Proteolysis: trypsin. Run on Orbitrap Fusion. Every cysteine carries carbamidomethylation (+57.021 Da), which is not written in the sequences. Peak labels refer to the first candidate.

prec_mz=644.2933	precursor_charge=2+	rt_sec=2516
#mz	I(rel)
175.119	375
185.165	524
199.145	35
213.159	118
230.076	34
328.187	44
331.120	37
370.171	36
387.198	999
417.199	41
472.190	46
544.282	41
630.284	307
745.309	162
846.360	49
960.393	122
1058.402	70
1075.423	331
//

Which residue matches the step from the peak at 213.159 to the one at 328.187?
The interval measures 115.028 and matches aspartate (D), residue mass 115.027.

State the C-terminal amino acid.
R = arginine.

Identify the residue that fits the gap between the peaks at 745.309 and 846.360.
Taking the difference yields 101.051, in agreement with threonine (T), residue mass 101.048.

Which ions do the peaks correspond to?
175.119 is y_1 +R, 387.198 is y_3 +PD, 630.284 is y_6 +GAD, 745.309 is y_7 +D, 846.360 is y_8 +T, 960.393 is y_9 +N, 1075.423 is y_10 +D, 213.159 is b_2 +VL, 328.187 is b_3 +D, 370.171 is y_3-NH3, 472.190 is y_9-NH3^2, 1058.402 is y_10-NH3, 185.165 is a_2, 230.076 is internal DN

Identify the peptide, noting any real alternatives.
VLDNTDGADPDR [99%]

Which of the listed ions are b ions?
b2 and b3.

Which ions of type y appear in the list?
y1, y3, y6, y7, y8, y9 and y10.

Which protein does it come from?
YicC family protein (SPO1944, Q5LS26, Ruegeria pomeroyi), residues 198 to 209.

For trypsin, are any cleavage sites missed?
Missed sites: 0.